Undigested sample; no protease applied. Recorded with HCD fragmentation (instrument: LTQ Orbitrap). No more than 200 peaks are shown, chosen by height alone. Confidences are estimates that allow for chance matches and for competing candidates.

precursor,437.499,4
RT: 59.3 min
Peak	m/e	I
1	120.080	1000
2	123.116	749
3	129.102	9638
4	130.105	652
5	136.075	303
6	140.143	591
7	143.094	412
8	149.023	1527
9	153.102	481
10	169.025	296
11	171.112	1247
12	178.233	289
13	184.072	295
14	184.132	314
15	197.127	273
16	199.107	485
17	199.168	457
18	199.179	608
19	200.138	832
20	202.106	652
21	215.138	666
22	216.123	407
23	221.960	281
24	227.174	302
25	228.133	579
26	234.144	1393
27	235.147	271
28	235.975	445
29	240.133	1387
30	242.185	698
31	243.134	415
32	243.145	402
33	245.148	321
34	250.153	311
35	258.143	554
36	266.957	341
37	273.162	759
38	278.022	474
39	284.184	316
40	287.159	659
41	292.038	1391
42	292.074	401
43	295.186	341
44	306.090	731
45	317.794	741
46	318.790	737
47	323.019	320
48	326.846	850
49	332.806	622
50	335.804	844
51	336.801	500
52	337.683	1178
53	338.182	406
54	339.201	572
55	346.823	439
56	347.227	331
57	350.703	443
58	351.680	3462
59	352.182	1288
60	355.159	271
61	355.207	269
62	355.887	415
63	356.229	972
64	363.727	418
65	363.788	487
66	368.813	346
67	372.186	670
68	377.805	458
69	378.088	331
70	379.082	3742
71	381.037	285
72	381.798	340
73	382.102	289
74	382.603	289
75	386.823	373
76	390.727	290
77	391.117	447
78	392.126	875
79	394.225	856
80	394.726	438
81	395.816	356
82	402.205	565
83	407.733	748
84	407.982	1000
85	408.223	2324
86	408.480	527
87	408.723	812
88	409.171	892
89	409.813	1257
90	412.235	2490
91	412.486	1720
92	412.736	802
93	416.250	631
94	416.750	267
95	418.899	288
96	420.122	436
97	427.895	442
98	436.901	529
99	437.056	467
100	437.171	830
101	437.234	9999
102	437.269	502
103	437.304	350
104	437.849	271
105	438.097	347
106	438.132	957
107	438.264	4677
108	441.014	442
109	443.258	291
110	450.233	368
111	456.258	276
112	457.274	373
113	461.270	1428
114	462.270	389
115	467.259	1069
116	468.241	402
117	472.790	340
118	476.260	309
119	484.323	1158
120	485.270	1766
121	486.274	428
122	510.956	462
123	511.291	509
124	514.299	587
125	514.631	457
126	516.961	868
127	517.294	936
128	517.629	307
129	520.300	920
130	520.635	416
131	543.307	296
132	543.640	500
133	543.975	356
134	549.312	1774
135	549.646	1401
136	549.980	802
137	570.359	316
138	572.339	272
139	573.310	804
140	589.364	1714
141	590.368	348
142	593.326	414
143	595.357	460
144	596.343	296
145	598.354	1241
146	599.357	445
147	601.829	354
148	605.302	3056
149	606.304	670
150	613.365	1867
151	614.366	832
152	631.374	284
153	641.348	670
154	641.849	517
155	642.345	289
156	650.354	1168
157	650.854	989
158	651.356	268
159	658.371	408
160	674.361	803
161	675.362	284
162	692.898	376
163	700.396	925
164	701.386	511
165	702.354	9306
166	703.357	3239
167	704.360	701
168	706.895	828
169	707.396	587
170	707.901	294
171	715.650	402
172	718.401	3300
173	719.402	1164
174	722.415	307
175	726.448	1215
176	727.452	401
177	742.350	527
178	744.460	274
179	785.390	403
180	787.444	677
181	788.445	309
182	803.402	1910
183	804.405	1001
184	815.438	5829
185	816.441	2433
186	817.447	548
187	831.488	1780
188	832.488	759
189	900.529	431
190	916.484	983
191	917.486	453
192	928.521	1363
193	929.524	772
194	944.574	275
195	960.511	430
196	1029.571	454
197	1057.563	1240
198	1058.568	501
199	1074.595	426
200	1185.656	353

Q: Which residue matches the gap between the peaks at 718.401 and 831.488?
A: The residue matching the gap of 113.087 is leucine or isoleucine (L/I), residue mass 113.084.

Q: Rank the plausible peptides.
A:
  TPTRFAEIIEKNLKS	very high, 99%

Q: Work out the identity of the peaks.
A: immonium F (120.080), a2 (171.112), y5³⁺ (197.127), b2 (199.107), y2 (234.144), y2 13C (235.147), y5²⁺ (295.186), b6²⁺ (337.683), b6²⁺ 13C (338.182), y3 (347.227), y6-H2O²⁺ (350.703), int(PTR) (355.207), int(KNL) (356.229), int(EKN) (372.186), b7²⁺ (402.205), y7-NH3²⁺ (407.733), y14⁴⁺ (412.235), y14⁴⁺ 13C (412.486), y14⁴⁺ 13C2 (412.736), y7²⁺ (416.250), y7²⁺ 13C (416.750), y4-H2O (443.258), b8-NH3²⁺ (450.233), b4 (456.258), y4 (461.270), y4 13C (462.270), y8²⁺ (472.790), int(TRFA) (476.260), int(KNLK) (484.323), int(IEKN) (485.270), int(IEKN) 13C (486.274), y13³⁺ (516.961), y13³⁺ 13C (517.294), y13³⁺ 13C2 (517.629), y14³⁺ (549.312), y14³⁺ 13C (549.646), y14³⁺ 13C2 (549.980), y5-NH3 (572.339), int(PTRFA) (573.310), y5 (589.364), y5 13C (590.368), b6 (674.361), b6 13C (675.362), y6-H2O (700.396), y6-NH3 (701.386), int(PTRFAE) (702.354), int(PTRFAE) 13C (703.357), int(PTRFAE) 13C2 (704.360), y6 (718.401), y6 13C (719.402), b7-H2O (785.390), b7 (803.402), b7 13C (804.405), y7 (831.488), y7 13C (832.488), b8 (916.484), b8 13C (917.486), y8 (944.574), b9 (1029.571)